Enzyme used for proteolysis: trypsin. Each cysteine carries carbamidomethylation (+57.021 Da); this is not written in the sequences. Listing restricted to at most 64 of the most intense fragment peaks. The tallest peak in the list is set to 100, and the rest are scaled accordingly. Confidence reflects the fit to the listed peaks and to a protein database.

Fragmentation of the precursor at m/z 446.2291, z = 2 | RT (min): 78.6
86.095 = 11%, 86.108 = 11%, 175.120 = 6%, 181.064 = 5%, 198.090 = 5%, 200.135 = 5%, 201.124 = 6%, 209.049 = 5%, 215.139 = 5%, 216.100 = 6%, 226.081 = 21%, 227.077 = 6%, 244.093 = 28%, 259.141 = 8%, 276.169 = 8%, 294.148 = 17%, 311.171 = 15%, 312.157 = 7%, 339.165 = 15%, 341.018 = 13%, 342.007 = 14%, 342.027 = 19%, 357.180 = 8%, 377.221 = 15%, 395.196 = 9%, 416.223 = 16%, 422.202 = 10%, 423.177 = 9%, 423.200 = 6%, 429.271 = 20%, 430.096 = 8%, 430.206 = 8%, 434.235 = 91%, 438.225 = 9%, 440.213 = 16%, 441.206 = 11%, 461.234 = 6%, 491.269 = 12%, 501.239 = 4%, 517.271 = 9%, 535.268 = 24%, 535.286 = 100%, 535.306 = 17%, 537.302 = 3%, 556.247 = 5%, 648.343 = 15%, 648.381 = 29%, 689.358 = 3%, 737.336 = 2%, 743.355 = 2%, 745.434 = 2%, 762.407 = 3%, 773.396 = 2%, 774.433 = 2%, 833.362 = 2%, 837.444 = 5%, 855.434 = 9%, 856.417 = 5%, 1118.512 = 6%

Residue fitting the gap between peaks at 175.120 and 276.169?
That is a gap of 101.049, so it matches threonine (T) (residue mass 101.048).

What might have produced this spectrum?
#1 ENITGTTR - 0.99

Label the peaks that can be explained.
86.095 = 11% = imm(L/I), 86.108 = 11% = ?, 175.120 = 6% = y1, 181.064 = 5% = ?, 198.090 = 5% = ?, 200.135 = 5% = ?, 201.124 = 6% = ?, 209.049 = 5% = ?, 215.139 = 5% = internal IT, 216.100 = 6% = a2, 226.081 = 21% = b2-H2O, 227.077 = 6% = ?, 244.093 = 28% = b2, 259.141 = 8% = y2-NH3, 276.169 = 8% = y2, 294.148 = 17% = ?, 311.171 = 15% = ?, 312.157 = 7% = ?, 339.165 = 15% = b3-H2O, 341.018 = 13% = ?, 342.007 = 14% = ?, 342.027 = 19% = ?, 357.180 = 8% = b3, 377.221 = 15% = y3, 395.196 = 9% = ?, 416.223 = 16% = y4-H2O, 422.202 = 10% = ?, 423.177 = 9% = ?, 423.200 = 6% = ?, 429.271 = 20% = ?, 430.096 = 8% = ?, 430.206 = 8% = ?, 434.235 = 91% = y4, 438.225 = 9% = ?, 440.213 = 16% = b4-H2O, 441.206 = 11% = b4-NH3, 461.234 = 6% = ?, 491.269 = 12% = ?, 501.239 = 4% = ?, 517.271 = 9% = y5-H2O, 535.268 = 24% = ?, 535.286 = 100% = y5, 535.306 = 17% = ?, 537.302 = 3% = ?, 556.247 = 5% = ?, 648.343 = 15% = ?, 648.381 = 29% = y6, 689.358 = 3% = ?, 737.336 = 2% = ?, 743.355 = 2% = ?, 745.434 = 2% = ?, 762.407 = 3% = y7, 773.396 = 2% = ?, 774.433 = 2% = ?, 833.362 = 2% = ?, 837.444 = 5% = ?, 855.434 = 9% = ?, 856.417 = 5% = ?, 1118.512 = 6% = ?

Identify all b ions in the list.
b2 and b3.

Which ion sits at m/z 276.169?
It is y2 at m/z 276.169: the last 2 residues (TR), charge 1+.

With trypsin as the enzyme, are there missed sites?
Missed cleavages: none.

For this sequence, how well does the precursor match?
The m/z should be 446.2302 in theory, so the error is -2.4 ppm.